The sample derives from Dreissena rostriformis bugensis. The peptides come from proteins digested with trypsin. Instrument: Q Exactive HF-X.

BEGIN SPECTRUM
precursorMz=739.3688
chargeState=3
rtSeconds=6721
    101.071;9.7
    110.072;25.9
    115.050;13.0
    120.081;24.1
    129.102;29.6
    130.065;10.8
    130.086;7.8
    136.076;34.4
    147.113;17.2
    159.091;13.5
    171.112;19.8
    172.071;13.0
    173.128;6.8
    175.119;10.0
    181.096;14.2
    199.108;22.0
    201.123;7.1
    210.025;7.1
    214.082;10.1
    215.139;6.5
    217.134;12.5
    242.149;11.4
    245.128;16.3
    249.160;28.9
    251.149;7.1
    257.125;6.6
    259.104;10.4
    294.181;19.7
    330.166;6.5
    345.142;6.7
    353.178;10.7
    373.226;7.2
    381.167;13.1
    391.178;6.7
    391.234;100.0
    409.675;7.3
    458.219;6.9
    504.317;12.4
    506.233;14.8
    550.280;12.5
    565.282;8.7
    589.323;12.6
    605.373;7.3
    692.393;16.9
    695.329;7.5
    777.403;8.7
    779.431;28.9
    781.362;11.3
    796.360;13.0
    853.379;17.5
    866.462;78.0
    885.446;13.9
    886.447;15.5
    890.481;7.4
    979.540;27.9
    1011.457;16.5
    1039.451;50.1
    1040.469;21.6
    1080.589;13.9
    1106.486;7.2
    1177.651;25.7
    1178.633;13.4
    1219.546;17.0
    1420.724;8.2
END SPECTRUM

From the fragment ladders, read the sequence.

Neutral mass 2215.085 Da (precursor m/z 739.3688, 3+).

Reading from the C-terminal end, the y series starts at water plus a proton (19.018):
y1 147.113: +128.095 = K
y2 294.181: +147.068 = F
y3 391.234: +97.053 = P
y4 504.317: +113.083 = L/I
y5 605.373: +101.056 = T
y6 692.393: +87.020 = S
y7 779.431: +87.038 = S
y8 866.462: +87.031 = S
y9 979.540: +113.078 = L/I
y10 1080.589: +101.049 = T
y11 1177.651: +97.062 = P
The gap from the last y ion to the whole peptide (MH+) is 1038.44, which corresponds to residues not identified by this step

b ions in order from the N-terminus, measured from a proton (1.007):
b(n) 115.050: +114.043 = a gap consistent with N, or G + G
b(n) 172.071: +57.021 = G
b(n) 259.104: +87.033 = S
b(n) 796.360: +537.256 = residues not identified by this step
b(n) 853.379: +57.019 = G
b(n) 1039.451: +186.072 = W

So far the sequence reads <114.043>GS<537.256>GWPTLSSSTLPFK, with masses in place of the unread parts. Each L may be isoleucine.

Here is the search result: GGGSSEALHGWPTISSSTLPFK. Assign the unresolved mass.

The gap of 114.043 is GG, calculated 114.043.
The gap of 537.256 is SEALH, calculated 537.255.
The peptide's calculated mass is 2215.091 Da.

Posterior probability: 0.99
Peak assignments: 147.113 (y1+) | 294.181 (y2+) | 391.234 (y3+) | 504.317 (y4+) | 605.373 (y5+) | 692.393 (y6+) | 779.431 (y7+) | 866.462 (y8+) | 979.540 (y9+) | 1080.589 (y10+) | 1177.651 (y11+) | 589.323 (y11++) | 1420.724 (y13+) | 115.050 (b2+) | 172.071 (b3+) | 259.104 (b4+) | 796.360 (b9+) | 853.379 (b10+) | 1039.451 (b11+) | 129.102 (y1-H2O+) | 130.086 (y1-NH3+) | 373.226 (y3-H2O+) | 1219.546 (b13-H2O+) | 1011.457 (a11+) | 171.112 (internal PT-CO) | 173.128 (internal IS-CO) | 181.096 (internal PT-H2O) | 199.108 (internal PT) | 201.123 (internal IS) | 215.139 (internal TI) | 217.134 (internal PF-CO) | 245.128 (internal PF) | 251.149 (internal LH) | 381.167 (internal HGW) | 110.072 (immonium H) | 120.081 (immonium F) | 159.091 (immonium W)